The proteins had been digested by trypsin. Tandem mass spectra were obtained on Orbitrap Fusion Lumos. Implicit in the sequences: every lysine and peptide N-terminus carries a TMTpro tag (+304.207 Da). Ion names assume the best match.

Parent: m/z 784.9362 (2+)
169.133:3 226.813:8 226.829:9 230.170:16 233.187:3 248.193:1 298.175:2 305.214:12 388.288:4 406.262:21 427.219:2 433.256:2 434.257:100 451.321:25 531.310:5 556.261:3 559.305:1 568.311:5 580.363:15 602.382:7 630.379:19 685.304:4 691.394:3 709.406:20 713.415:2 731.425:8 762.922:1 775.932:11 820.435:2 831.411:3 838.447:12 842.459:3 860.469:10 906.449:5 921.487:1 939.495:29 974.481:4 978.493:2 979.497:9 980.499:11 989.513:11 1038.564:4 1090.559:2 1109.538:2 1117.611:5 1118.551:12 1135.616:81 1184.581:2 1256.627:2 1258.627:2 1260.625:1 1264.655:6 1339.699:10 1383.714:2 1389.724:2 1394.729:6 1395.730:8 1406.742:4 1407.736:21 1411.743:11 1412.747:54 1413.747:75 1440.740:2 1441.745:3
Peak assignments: y1 451.321 | y2 580.363 | y3 709.406 | y4 838.447 | y5 939.495 | y6 1038.564 | y7 1135.616 | y7^2 568.311 | b1 434.257 | b2 531.310 | b3 630.379 | b4 731.425 | b5 860.469 | b6 989.513 | b7 1118.551 | y3-H2O 691.394 | y4-H2O 820.435 | y5-H2O 921.487 | y7-H2O 1117.611 | y7-H2O^2 559.305 | b4-H2O 713.415 | b5-H2O 842.459 | a1 406.262 | a3 602.382 | a7 1090.559 | parent-H2O^2 775.932 | int. PVT 298.175 | int. PVTE 427.219 | int. PVTEE 556.261 | int. PVTEEE 685.304 | tag ion 305.214
Interpretation: EPVTEEEK
Confidence: 0.99
Monoisotopic mass: 1567.8590 Da | Precursor error: -0.8 ppm | Matched intensity: 60% | Cleavages seen: 7 of 7 | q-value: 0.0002 | Order not shown by the fragments: none